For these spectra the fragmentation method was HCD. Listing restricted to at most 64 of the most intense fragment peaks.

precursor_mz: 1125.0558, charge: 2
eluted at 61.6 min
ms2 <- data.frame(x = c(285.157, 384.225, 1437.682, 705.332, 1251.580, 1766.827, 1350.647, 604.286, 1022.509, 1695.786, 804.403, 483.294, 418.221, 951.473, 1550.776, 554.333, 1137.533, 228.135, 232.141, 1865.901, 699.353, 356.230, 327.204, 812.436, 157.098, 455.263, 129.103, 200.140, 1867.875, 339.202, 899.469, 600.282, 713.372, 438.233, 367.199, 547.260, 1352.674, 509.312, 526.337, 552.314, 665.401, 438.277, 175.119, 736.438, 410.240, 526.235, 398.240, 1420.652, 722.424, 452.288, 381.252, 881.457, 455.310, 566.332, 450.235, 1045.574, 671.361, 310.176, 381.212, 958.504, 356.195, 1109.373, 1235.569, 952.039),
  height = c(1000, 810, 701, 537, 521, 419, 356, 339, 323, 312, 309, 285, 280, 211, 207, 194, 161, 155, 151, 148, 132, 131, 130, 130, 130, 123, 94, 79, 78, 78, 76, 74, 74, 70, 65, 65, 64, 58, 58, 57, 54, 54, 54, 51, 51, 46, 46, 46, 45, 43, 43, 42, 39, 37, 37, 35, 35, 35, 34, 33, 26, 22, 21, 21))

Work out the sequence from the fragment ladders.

Converting the precursor at m/z 1125.0558 (2+) to neutral mass gives 2248.097 Da.

y series, C-terminal residue first, counted from water plus a proton (19.018):
y1 175.119: +156.101 = R
y2 232.141: +57.022 = G
y3 418.221: +186.080 = W
y4 547.260: +129.039 = E
y5 604.286: +57.026 = G
y6 705.332: +101.046 = T
y7 804.403: +99.071 = V
y8 951.473: +147.070 = F
y9 1022.509: +71.036 = A
y10 1137.533: +115.024 = D
y11 1251.580: +114.047 = N
y12 1350.647: +99.067 = V
y13 1437.682: +87.035 = S
y14 1550.776: +113.094 = L/I
Gap between the last y ion and the whole peptide (MH+): 698.33 = a gap that this step does not resolve

b series, read from the N-terminus, starting from a proton (1.007):
b? 699.353: +698.346 = a gap that this step does not resolve
b? 812.436: +113.083 = L/I
b? 899.469: +87.033 = S

Together the steps give (698.346 Da)LSVNDAFVTGEWGR, with each open stretch written as its mass. Leu and Ile weigh the same, so both are written L.

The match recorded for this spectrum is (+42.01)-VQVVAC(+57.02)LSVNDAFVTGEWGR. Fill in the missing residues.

Gap 698.346 -> (+42.01)-VQVVAC(+57.02) (698.342)
Calculated mass 2248.095 Da; observed 2248.097 Da.

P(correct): 0.99
Labelled peaks: 175.119 is y(1), 200.140 is int QV-CO, 228.135 is int QV, 232.141 is y(2), 327.204 is int QVV, 398.240 is int QVVA, 418.221 is y(3), 547.260 is y(4), 604.286 is y(5), 671.361 is a(6), 699.353 is b(6), 705.332 is y(6), 804.403 is y(7), 812.436 is b(7), 881.457 is b(8)-H2O, 899.469 is b(8), 951.473 is y(8), 1022.509 is y(9), 1137.533 is y(10), 1251.580 is y(11), 1350.647 is y(12), 1420.652 is y(13)-NH3, 1437.682 is y(13), 1550.776 is y(14)